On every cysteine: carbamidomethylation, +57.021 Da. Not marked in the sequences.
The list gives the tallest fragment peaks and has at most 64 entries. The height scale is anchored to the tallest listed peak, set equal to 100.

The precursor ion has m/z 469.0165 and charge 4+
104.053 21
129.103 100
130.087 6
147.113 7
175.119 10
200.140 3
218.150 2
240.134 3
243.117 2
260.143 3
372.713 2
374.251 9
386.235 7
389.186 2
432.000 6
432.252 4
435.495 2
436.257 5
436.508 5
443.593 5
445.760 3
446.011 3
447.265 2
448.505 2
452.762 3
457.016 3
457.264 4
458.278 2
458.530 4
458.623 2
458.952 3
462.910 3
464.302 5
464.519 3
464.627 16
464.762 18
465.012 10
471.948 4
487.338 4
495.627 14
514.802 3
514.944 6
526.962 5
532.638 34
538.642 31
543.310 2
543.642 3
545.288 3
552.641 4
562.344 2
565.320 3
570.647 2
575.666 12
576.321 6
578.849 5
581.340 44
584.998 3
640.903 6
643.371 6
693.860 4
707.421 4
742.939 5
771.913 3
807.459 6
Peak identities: immonium M at 104.053, y1 at 175.119, int AK at 200.140, b2-17 at 243.117, b2 at 260.143, y3 at 374.251, y9^3 at 386.235, b3 at 389.186, y14^4 at 436.257, y14^4 iso1 at 436.508, b11^3 at 462.910, precursor-18^4 at 464.519, precursor-17^4 at 464.762, precursor-17^4 iso1 at 465.012, y11^3 at 471.948, y4 at 487.338, y12^3 at 495.627, y8^2 at 514.802, y13^3 at 538.642, y9^2 at 578.849, y14^3 at 581.340, y10^2 at 643.371, b11^2 at 693.860, y11^2 at 707.421, y12^2 at 742.939, y13^2 at 807.459
Leading candidate: MKEAKEKRQEQIAKR
Match probability: 99%
Chemical formula: C78H141N27O24S
Explained intensity: 45%
Bond coverage: 10 of 14
Protein: Small ribosomal subunit protein eS6 (RPS6, P62753)
Protein's organism: Homo sapiens
Measured neutral mass: 1872.037 Da

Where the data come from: Sample from Homo sapiens. The sample: strain: K562; material: cytoplasmic fraction; extract: total protein; method: nanoLC-MS/MS Q Exactive Plus, data-dependent; fraction: unfractionated. The digestion used trypsin. The spectra were recorded with HCD fragmentation.